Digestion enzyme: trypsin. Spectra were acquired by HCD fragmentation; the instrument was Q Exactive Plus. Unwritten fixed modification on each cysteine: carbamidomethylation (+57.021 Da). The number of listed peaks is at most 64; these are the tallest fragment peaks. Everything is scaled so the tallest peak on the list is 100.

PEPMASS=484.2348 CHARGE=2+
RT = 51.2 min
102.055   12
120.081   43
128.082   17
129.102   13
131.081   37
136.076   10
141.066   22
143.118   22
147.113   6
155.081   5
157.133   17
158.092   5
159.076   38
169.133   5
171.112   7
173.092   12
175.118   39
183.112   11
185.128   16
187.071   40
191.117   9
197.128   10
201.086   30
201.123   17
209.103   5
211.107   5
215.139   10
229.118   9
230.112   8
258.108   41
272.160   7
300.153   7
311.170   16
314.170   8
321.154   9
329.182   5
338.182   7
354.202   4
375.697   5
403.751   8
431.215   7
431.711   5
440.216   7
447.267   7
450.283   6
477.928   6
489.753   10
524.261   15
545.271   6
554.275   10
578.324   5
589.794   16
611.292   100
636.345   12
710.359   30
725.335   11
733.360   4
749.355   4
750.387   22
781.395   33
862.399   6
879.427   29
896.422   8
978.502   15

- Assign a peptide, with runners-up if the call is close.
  {"ADAVSWYR": 0.99}

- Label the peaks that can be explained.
  y(4)	611.29
b(3)	258.11
b(2)	187.07
y(1)	175.12
a(2)	159.08
y(6)	781.40
y(5)	710.36
y(3)	524.26
imm(Y)	136.08
y(2)-NH3	321.15
y(7)	896.42
a(3)	230.11
y(2)	338.18
y(1)-NH3	158.09

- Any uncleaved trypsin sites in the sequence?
  No, none.

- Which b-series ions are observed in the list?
  b2 and b3.

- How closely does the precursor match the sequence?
  Calculated m/z 484.2352 implies an error of -0.9 ppm.